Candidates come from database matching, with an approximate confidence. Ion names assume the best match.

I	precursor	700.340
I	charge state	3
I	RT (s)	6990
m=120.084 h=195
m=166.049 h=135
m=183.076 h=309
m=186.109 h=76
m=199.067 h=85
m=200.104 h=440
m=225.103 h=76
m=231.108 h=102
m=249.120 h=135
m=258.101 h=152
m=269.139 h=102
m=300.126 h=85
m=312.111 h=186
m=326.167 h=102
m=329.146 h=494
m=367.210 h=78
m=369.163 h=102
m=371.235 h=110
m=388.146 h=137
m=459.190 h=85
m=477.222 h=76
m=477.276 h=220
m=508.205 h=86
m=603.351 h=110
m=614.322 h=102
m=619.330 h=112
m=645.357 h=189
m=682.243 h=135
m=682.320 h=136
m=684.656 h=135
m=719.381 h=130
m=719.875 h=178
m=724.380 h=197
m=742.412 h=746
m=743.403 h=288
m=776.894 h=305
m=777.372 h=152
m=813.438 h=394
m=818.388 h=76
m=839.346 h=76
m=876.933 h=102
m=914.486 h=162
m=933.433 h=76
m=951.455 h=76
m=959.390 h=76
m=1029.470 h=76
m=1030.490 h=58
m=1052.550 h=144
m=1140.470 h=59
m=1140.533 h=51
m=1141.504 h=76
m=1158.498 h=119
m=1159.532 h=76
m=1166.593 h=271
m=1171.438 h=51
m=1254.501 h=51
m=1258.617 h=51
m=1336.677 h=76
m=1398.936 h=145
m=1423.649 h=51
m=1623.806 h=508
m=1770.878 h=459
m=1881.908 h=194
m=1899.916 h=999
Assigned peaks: 477.276 -> y5 | 645.357 -> y7 | 742.412 -> y8 | 813.438 -> y9 | 914.486 -> y10 | 1166.593 -> y12 | 1336.677 -> y14 | 719.381 -> y15++ | 776.894 -> y16++ | 1623.806 -> y17 | 1770.878 -> y18 | 1899.916 -> y19 | 200.104 -> b2 | 329.146 -> b3 | 933.433 -> b9 | 876.933 -> y18-H2O++ | 1881.908 -> y19-H2O | 183.076 -> b2-NH3 | 459.190 -> b4-NH3 | 120.084 -> immonium F
Peptide: AQEFADTGIDHTAPPATAGTK
Match confidence: 0.99
Calculated monoisotopic mass: 2097.9967 Da | Share of listed intensity explained: 58% | Bonds covered: 12 of 20 | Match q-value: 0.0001 | Neutral mass: 2097.998 Da | Order not fixed by the main ion series: A1-Q2, G8-I9, D10-H11, P15-A16, T17-K21

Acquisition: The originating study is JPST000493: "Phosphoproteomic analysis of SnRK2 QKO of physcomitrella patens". The digest was prepared with trypsin. MS used: TripleTOF 5600.